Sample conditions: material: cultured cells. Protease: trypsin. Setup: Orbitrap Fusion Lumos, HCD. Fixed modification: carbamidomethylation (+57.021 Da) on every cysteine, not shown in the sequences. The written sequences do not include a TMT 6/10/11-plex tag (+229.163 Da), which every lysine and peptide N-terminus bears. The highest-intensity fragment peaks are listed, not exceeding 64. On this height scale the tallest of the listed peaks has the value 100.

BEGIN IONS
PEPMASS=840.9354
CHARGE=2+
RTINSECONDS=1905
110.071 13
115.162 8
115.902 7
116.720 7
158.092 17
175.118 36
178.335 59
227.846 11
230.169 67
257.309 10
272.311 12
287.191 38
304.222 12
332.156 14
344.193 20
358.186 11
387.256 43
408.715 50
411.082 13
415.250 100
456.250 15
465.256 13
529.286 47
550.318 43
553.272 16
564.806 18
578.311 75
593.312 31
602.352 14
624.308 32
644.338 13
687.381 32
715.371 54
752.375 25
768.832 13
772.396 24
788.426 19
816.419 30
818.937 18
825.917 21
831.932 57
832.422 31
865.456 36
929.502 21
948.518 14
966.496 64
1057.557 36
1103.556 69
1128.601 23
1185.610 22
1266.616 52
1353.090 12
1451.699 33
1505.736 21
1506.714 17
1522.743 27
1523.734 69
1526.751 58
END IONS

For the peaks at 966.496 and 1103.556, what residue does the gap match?
Gap: 137.060 | Match: histidine (H) | Residue mass: 137.059

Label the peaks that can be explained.
y1 (175.118) | y5 (553.272) | y6 (624.308) | y7 (752.375) | y8 (865.456) | y9 (966.496) | y10 (1103.556) | y11 (1266.616) | b1 (287.191) | b2 (415.250) | b3 (578.311) | b4 (715.371) | b5 (816.419) | b6 (929.502) | b6++ (465.256) | b7 (1057.557) | b7++ (529.286) | b8 (1128.601) | b8++ (564.806) | b9 (1185.610) | b9++ (593.312) | y1-NH3 (158.092) | y3-NH3 (332.156) | b6-H2O++ (456.250) | a2 (387.256) | a3 (550.318) | a4 (687.381) | a5 (788.426) | p-H2O++ (831.932) | p-NH3++ (832.422) | immonium H (110.071) | intact tag (230.169)

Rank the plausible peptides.
1. GQYHTLQAGFSSR | 99%

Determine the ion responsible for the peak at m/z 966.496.
m/z 966.496 represents y9, namely the last 9 residues (TLQAGFSSR), charge 1+.

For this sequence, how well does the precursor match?
Calculation gives m/z 840.9364, hence an error of -1.2 ppm.